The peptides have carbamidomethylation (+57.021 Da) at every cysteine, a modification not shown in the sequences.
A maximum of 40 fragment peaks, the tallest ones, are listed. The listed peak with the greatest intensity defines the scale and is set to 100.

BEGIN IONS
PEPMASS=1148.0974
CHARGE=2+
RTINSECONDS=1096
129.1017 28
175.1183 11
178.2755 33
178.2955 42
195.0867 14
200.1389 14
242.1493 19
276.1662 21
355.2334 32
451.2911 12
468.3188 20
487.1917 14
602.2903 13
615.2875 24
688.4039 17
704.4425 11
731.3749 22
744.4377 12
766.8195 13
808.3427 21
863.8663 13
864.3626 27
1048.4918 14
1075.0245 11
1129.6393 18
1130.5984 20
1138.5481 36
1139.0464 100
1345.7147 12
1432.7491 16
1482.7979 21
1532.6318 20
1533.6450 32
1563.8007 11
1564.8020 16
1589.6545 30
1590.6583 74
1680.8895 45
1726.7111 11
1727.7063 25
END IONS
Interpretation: HGYEKPTPIQTQAIPAIMSGR (confidence 90%)
Modifications: none; Calculated monoisotopic mass: 2294.1841 Da; Error: -1.7 ppm; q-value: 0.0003; From protein: Probable ATP-dependent RNA helicase DDX46 (Ddx46, Q569Z5)
Ions assigned:
y16: 1680.8895
b5: 615.2875
y7: 731.3749
y14: 1482.7979
b14: 1564.8020
b4: 487.1917
b2: 195.0867
y1: 175.1183
Another precursor seems to contribute: QLIIVHGPPEASQDLAECCR (2+), giving b2 242.1493, b3 355.2334, b4 468.3188, b6 704.4425, y6 808.3427, y13 1532.6318, y14 1589.6545, y15 1726.7111

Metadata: Sample source (organism): Mus musculus. Enzymatic digestion was performed using trypsin. The instrument in this experiment was LTQ Orbitrap Elite; ions were fragmented by HCD.